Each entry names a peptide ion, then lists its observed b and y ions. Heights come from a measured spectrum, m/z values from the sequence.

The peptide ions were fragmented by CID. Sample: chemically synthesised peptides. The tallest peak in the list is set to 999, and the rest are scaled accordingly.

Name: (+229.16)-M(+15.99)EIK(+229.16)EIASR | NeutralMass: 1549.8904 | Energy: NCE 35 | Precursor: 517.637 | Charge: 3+
peak|m/z|Int.|annotation
1|175.119|140|y1+
2|262.151|30|y2+
3|333.188|30|y3+
4|377.206|50|b1+
5|446.272|589|y4+
6|466.790|200|y6++
7|488.799|120|b4++
8|506.248|360|b2+
9|523.332|509|y7++
10|553.320|999|b5++
11|575.315|50|y5+
12|587.853|240|y8++
13|609.862|330|b6++
14|619.332|20|b3+
15|645.381|460|b7++
16|688.897|729|b8++

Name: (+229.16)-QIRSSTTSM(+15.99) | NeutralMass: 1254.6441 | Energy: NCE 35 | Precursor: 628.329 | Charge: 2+
peak|m/z|Int.|annotation
1|253.085|250|y2+
2|358.229|250|b1+
3|471.313|250|b2+
4|502.290|250|b7++
5|545.806|999|b8++
6|785.346|125|y7+
7|898.430|125|y8+
8|1090.605|250|b8+

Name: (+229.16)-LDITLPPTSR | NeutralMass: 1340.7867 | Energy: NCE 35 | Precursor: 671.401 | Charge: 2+
peak|m/z|Int.|annotation
1|262.151|10|y2+
2|343.254|140|b1+
3|386.222|30|y7++
4|442.764|20|y8++
5|458.281|999|b2+
6|460.251|50|y4+
7|557.304|549|y5+
8|571.365|240|b3+
9|672.413|80|b4+
10|771.436|290|y7+
11|785.497|609|b5+
12|882.550|40|b6+
13|884.520|729|y8+
14|999.547|270|y9+
15|1080.650|20|b8+
16|1167.682|30|b9+

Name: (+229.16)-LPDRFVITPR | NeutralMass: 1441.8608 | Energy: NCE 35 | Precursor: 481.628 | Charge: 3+
peak|m/z|Int.|annotation
1|175.119|250|y1+
2|187.113|20|y3++
3|272.172|30|y2+
4|293.190|10|y5++
5|343.254|130|b1+
6|356.221|190|b4++
7|373.219|40|y3+
8|429.755|30|b5++
9|440.307|30|b2+
10|444.774|999|y7++
11|486.303|50|y4+
12|502.288|30|y8++
13|535.832|80|b7++
14|550.814|120|y9++
15|555.334|410|b3+
16|585.372|90|y5+
17|586.355|190|b8++
18|634.882|669|b9++
19|711.435|90|b4+
20|732.440|120|y6+

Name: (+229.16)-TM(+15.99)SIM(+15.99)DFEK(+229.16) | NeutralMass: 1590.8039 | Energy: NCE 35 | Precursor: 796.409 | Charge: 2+
peak|m/z|Int.|annotation
1|376.276|200|y1+
2|652.387|999|y3+
3|767.414|200|y4+
4|940.432|400|b6+